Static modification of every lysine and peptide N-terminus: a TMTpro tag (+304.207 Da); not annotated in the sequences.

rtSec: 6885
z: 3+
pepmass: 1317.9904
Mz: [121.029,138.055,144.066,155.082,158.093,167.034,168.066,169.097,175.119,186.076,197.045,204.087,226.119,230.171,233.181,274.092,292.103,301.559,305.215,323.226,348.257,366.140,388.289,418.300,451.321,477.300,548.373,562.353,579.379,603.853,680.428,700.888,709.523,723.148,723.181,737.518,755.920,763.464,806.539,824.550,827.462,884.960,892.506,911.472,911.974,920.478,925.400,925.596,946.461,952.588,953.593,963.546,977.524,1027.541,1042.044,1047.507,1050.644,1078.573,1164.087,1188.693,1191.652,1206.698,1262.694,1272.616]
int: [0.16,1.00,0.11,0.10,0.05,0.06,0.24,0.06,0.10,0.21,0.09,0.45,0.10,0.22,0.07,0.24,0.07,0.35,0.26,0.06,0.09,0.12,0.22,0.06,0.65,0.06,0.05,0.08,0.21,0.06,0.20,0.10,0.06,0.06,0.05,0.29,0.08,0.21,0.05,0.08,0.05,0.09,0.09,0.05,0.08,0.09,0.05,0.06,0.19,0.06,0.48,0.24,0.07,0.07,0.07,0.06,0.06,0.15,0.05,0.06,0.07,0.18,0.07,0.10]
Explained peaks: y1 = 451.32, y2 = 579.38, y3 = 680.43, y4 = 827.46, y6 = 1027.54, b1 = 737.52, b2 = 824.55, b3 = 953.59, b3^2 = 477.30, b4 = 1050.64, y2-NH3 = 562.35, y4-CH4SO = 763.46, y5-CH4SO = 892.51, y6-CH4SO = 963.55, y7-CH4SO = 1078.57, y8-CH4SO = 1191.65, y9-CH4SO = 1262.69, b2-H2O = 806.54, b6-H3PO4 = 1206.70, b6-H3PO4^2 = 603.85, a1 = 709.52, a3 = 925.60, intact tag = 305.22
Sequence: KSEPSS[+79.9663]PDHGSSAIEQDLAALDAEM[+15.9949]TQK at M+1
Confidence: likely
Alternatives: KSEPS[+79.9663]SPDHGSSAIEQDLAALDAEM[+15.9949]TQK at M+1 (long shot)
Same sequence; the site is what is uncertain.
Precursor neutral mass: 3950.949 Da (M+1 peak)

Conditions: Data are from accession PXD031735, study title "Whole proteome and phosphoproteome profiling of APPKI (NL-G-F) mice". Sample organism: Mus musculus. Experimental condition: material: brain. Enzyme: trypsin. Peptides were fragmented with HCD and the spectra were recorded on Q Exactive HF.